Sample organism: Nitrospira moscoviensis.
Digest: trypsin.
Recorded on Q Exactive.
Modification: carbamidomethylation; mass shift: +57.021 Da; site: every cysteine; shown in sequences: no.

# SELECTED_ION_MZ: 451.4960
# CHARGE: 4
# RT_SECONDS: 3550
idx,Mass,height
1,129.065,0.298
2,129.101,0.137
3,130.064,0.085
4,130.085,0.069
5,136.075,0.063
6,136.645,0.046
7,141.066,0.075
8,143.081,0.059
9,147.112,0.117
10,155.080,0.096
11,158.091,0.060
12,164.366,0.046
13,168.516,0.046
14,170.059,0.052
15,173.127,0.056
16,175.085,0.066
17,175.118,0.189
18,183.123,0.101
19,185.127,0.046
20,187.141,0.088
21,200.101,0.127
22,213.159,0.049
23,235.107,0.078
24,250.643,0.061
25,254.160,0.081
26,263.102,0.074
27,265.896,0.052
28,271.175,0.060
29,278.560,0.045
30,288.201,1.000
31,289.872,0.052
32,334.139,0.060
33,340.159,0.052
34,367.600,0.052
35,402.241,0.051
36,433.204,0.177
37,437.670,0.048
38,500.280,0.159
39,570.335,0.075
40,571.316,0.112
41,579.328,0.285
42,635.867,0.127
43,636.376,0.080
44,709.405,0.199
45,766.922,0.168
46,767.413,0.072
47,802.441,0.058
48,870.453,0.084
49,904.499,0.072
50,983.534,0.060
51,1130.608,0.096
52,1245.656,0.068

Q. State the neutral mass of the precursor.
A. 1801.955 Da = 4 × (m/z − 1.00728).

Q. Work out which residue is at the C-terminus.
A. Arginine, i.e. R.

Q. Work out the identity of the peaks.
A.
- b2, 129.065
- internal AA, 143.081
- y1-17, 158.091
- y1, 175.118
- b3, 200.101
- internal DF-28, 235.107
- y4^2+, 250.643
- internal PR, 254.160
- internal DF, 263.102
- y2-17, 271.175
- y2, 288.201
- internal ADF, 334.139
- y4, 500.280
- y5, 571.316
- y10^2+, 579.328
- y11^2+, 635.867
- y12^2+, 709.405
- y13^2+, 766.922
- y14^2+, 802.441
- y8, 904.499

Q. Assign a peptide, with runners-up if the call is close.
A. AGAADFLPRPVHAPDLR
P(correct): 99%
Other candidates: nothing close